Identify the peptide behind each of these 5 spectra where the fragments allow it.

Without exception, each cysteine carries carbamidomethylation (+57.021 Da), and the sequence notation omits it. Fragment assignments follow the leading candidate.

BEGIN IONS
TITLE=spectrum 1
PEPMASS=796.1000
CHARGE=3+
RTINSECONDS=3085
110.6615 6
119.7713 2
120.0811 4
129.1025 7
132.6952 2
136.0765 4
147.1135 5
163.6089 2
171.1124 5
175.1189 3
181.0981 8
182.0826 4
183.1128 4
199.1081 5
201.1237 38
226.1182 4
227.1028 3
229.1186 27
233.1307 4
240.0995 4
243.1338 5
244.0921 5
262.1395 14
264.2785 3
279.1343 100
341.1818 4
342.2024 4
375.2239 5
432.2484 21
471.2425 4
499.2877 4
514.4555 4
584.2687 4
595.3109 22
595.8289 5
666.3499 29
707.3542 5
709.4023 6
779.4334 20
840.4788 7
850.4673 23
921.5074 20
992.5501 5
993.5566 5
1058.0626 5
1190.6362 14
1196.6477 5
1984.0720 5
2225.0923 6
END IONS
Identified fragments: y1 = 147.1135; y2 = 262.1395; y3 = 375.2239; y4 = 432.2484; y5 = 595.3109; y6 = 666.3499; y7 = 779.4334; y8 = 850.4673; y9 = 921.5074; y10 = 992.5501; y12 = 1190.6362; y12(2+) = 595.8289; b8 = 840.4788; b11 = 1196.6477; y1-H2O = 129.1025; GL internal = 171.1124; PT-H2O internal = 181.0981; PT internal = 199.1081; LN[+0.9840]-CO internal = 201.1237; EP internal = 227.1028; LN[+0.9840] internal = 229.1186; NE internal = 244.0921; PTAA internal = 341.1818; immonium Y = 136.0765; y10 iso1 = 993.5566
Suggested sequence: SGLN[+0.9840]VLRVINEPTAAALAYGLDK
ID confidence: 45%
Other contenders: SGLNVLRVIN[+0.9840]EPTAAALAYGLDK - 45%

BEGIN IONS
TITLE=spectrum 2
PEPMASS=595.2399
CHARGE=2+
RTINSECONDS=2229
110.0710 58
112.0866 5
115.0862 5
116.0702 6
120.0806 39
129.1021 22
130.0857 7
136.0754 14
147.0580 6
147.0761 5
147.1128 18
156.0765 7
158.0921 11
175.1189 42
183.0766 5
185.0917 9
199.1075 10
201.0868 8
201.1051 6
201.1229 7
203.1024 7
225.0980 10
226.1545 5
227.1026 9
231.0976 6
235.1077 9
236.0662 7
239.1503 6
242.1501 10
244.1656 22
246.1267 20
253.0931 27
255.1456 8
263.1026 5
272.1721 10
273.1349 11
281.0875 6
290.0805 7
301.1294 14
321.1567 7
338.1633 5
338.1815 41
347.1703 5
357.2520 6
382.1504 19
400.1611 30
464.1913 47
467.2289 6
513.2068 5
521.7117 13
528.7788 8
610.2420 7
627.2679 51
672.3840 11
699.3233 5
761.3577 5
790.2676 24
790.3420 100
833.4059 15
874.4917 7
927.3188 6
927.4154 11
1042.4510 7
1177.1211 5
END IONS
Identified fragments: y1 = 175.1189; y2 = 338.1815; y3 = 467.2289; y6(2+) = 464.1913; y7(2+) = 521.7117; b2 = 263.1026; b3 = 400.1611; y1-NH3 = 158.0921; y2-NH3 = 321.1567; b3-H2O = 382.1504; a2 = 235.1077; DH-CO internal = 225.0980; DH internal = 253.0931; HY-CO internal = 273.1349; CE internal = 290.0805; HY internal = 301.1294; immonium H = 110.0710; immonium R-NH3 = 112.0866; immonium F = 120.0806; immonium Y = 136.0754
Suggested sequence: FDHYCEYR
ID confidence: 99%
Molecular formula: C53H68N14O16S; Theoretical neutral mass: 1188.4658 Da

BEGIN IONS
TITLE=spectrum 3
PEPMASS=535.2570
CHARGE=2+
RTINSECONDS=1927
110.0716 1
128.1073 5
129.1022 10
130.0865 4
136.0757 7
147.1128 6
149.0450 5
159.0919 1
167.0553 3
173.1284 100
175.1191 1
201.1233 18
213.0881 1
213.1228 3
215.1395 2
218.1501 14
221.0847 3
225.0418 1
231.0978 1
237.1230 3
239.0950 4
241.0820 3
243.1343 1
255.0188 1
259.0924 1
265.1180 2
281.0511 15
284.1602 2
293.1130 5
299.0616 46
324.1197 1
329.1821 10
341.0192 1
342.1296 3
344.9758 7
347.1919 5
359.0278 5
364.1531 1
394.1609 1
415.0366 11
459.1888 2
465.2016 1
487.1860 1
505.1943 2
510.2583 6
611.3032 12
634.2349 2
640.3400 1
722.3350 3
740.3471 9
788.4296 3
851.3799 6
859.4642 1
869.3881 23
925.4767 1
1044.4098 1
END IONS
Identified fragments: y1 = 147.1128; y2 = 218.1501; y3 = 347.1919; y4 = 510.2583; y5 = 611.3032; y6 = 740.3471; y7 = 869.3881; b2 = 201.1233; y1-H2O = 129.1022; y1-NH3 = 130.0865; y3-H2O = 329.1821; y6-H2O = 722.3350; y7-H2O = 851.3799; a2 = 173.1284; ET-H2O internal = 213.0881; LQ[+0.9840]-CO internal = 215.1395; ET internal = 231.0978; TY-CO internal = 237.1230; Q[+0.9840]E-H2O internal = 241.0820; LQ[+0.9840] internal = 243.1343; Q[+0.9840]E internal = 259.0924; TY internal = 265.1180; YE internal = 293.1130; YEA internal = 364.1531; ETY internal = 394.1609; TYEA internal = 465.2016; immonium Y = 136.0757
Suggested sequence: SLQ[+0.9840]ETYEAK
ID confidence: 99%
Molecular formula: C46H72N10O19; Theoretical neutral mass: 1068.4975 Da

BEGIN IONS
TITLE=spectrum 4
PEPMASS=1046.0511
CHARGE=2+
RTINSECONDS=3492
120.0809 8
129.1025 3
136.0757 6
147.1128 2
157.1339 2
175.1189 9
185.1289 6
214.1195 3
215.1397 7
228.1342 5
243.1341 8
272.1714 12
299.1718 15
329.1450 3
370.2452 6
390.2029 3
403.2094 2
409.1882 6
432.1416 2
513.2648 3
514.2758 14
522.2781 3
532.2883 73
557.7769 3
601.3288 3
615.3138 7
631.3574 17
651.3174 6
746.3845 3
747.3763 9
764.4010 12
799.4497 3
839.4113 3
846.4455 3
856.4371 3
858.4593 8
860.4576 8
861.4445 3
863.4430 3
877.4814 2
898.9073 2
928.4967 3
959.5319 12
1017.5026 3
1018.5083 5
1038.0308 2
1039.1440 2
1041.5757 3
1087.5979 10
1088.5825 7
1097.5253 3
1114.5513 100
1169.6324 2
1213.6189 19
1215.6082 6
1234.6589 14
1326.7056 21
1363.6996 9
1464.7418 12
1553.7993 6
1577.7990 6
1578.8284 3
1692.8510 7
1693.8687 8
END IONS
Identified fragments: y1 = 175.1189; y2 = 272.1714; y4 = 532.2883; y5 = 631.3574; y8 = 959.5319; y9 = 1087.5979; y10 = 1234.6589; y11 = 1363.6996; y12 = 1464.7418; y14 = 1692.8510; b2 = 185.1289; b3 = 299.1718; b5 = 513.2648; b8 = 856.4371; y4-H2O = 514.2758; b8-NH3 = 839.4113; b10-NH3 = 1114.5513; a2 = 157.1339; NV internal = 214.1195; LT internal = 215.1397; LN internal = 228.1342; NVD internal = 329.1450; immonium F = 120.0809; immonium Y = 136.0757; y14 iso1 = 1693.8687
Suggested sequence: ALNVDLTEFQTNLVPYPR at M+1
ID confidence: 90%
Molecular formula: C95H148N24O29; Theoretical neutral mass: 2089.0844 Da

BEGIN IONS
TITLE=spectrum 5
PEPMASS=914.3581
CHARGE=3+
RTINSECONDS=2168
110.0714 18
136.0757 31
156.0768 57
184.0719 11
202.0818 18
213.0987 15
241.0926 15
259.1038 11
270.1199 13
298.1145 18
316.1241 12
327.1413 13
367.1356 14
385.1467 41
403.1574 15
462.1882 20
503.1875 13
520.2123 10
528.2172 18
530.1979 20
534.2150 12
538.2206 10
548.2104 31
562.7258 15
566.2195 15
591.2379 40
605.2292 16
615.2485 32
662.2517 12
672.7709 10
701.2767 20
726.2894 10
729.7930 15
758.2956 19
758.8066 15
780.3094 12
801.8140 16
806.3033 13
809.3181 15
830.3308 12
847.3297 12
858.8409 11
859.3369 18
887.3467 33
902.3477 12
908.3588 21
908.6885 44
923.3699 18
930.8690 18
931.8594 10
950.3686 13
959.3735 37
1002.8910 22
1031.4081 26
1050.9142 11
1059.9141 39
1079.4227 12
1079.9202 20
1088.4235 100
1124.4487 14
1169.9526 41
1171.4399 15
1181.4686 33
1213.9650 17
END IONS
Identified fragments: y1 = 156.0768; y2 = 213.0987; y3 = 270.1199; y4 = 327.1413; y7 = 528.2172; y8 = 615.2485; y10 = 809.3181; y12 = 923.3699; y12(2+) = 462.1882; y14(2+) = 534.2150; y15 = 1124.4487; y15(2+) = 562.7258; y16 = 1181.4686; y16(2+) = 591.2379; y17(2+) = 672.7709; y18(2+) = 701.2767; y19(2+) = 729.7930; y20(2+) = 758.2956; y21(2+) = 801.8140; y22(2+) = 830.3308; y23(2+) = 858.8409; y24(2+) = 887.3467; y25(2+) = 930.8690; y26(2+) = 959.3735; y27(2+) = 1002.8910; y28(2+) = 1031.4081; y29(2+) = 1059.9141; y30(2+) = 1088.4235; y31(2+) = 1169.9526; y34(3+) = 847.3297; b3 = 202.0818; b4 = 259.1038; b5 = 316.1241; b6 = 403.1574; b7 = 566.2195; y29-H2O(2+) = 1050.9142; y30-H2O(2+) = 1079.4227; b3-H2O = 184.0719; b4-H2O = 241.0926; b5-H2O = 298.1145; b6-H2O = 385.1467; b7-H2O = 548.2104; b8-H2O = 605.2292; b9-H2O = 662.2517; b11-H2O = 806.3033; b13-H2O = 950.3686; parent-H2O(3+) = 908.3588; parent-NH3(3+) = 908.6885; immonium H = 110.0714; immonium Y = 136.0757; y23(2+) iso1 = 859.3369; y30-H2O(2+) iso1 = 1079.9202
Suggested sequence: GGSGGSYGGGSGSGGGSGGGYGGGSGGGHSGGSGGGH
ID confidence: 99%
Molecular formula: C104H149N41O48; Theoretical neutral mass: 2740.0479 Da

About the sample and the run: Origin (species): Homo sapiens. Spectra were acquired by HCD fragmentation.